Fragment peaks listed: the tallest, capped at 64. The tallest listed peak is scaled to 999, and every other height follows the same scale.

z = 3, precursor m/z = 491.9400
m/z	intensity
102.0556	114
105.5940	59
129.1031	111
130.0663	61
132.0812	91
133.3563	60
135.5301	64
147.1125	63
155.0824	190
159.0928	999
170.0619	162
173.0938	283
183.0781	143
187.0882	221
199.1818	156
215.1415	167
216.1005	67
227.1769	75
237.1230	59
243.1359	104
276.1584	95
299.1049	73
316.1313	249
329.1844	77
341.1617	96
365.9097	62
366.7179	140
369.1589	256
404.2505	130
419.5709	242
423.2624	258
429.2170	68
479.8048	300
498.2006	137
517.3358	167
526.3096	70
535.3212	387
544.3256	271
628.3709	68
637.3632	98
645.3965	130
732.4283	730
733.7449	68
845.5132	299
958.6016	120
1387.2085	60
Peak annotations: 147.11 = y1+ +K | 276.16 = y2+ +E | 404.25 = y3+ +K | 517.34 = y4+ +I | 645.40 = y5+ +Q | 732.43 = y6+ +S | 366.72 = y6++ | 845.51 = y7+ +L | 423.26 = y7++ | 958.60 = y8+ +L | 479.80 = y8++ | 544.33 = y9++ +E | 637.36 = y10++ +W | 129.10 = y1-H2O+ | 130.07 = y2-NH3++ | 628.37 = y5-NH3+ | 535.32 = y9-H2O++ | 183.08 = b2-H2O+ | 369.16 = b3-H2O+ | 498.20 = b4-H2O+ | 102.06 = a1+ | 173.09 = a2+ | 199.18 = internal LL-CO | 215.14 = internal EL-CO | 216.10 = internal SQ | 227.18 = internal LL | 243.14 = internal EL | 316.13 = internal WE | 329.18 = internal LSQ | 429.22 = internal WEL | 159.09 = imm(W)
Best match: EAWELLSQIKEK [secure]
PTMs: none; Theoretical neutral mass: 1472.7875 Da; Share of listed intensity explained: 80%; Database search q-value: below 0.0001; Protein: Chemotaxis protein CheV (C3Y92_12325, A0A4P6HLS9); Protein positions: 224-235; Residues the ladder does not order: E1-A2

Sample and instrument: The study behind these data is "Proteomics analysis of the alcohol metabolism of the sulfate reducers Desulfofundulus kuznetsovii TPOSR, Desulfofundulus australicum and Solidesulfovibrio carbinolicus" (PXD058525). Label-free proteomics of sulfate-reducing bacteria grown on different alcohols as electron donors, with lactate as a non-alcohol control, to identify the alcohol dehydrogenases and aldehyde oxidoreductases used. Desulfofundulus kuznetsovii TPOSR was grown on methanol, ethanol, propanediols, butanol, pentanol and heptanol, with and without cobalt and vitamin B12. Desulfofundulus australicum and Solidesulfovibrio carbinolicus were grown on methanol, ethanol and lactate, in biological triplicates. The sample: material: cells; genotype: wild type; treatment: electron donor: ethanol; dose: 20 mM; medium: sulfate basal medium with cobalt and vitamin B12; time: mid-exponential phase. Proteolysis: trypsin. Setup: Orbitrap Exploris 480, HCD.